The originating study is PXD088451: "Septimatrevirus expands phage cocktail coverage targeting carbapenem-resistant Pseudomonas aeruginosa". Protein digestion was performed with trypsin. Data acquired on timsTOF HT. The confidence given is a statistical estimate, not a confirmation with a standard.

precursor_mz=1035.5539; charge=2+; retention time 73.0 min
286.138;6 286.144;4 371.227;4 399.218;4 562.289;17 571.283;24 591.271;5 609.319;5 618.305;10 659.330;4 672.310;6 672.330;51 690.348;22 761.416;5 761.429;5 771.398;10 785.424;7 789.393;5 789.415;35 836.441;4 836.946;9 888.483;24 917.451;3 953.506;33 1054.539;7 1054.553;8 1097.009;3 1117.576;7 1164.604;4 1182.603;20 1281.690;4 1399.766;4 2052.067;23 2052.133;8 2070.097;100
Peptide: VADIYQVVQTPAITPDPSR
Confidence: very high
Modified residues: none; Formula: C92H148N24O30; Calculated mass: 2069.0793 Da; Precursor error: +6.7 ppm; Cleavages seen: 11 of 18; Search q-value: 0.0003; Observed mass: 2069.093 Da; Residues whose order the peaks leave open: V1-D3, P11-A12, P15-R19
Fragment ions:
571.283	y_5
672.330	y_6
785.424	y_7
953.506	y_9
1054.553	y_10
1182.603	y_11
1281.690	y_12
836.441	y_15^2+
286.138	b_3
399.218	b_4
562.289	b_5
690.348	b_6
789.415	b_7
888.483	b_8
1117.576	b_10
1164.604	y_11-18
771.398	b_7-18
371.227	a_4
761.416	a_7
2070.097	p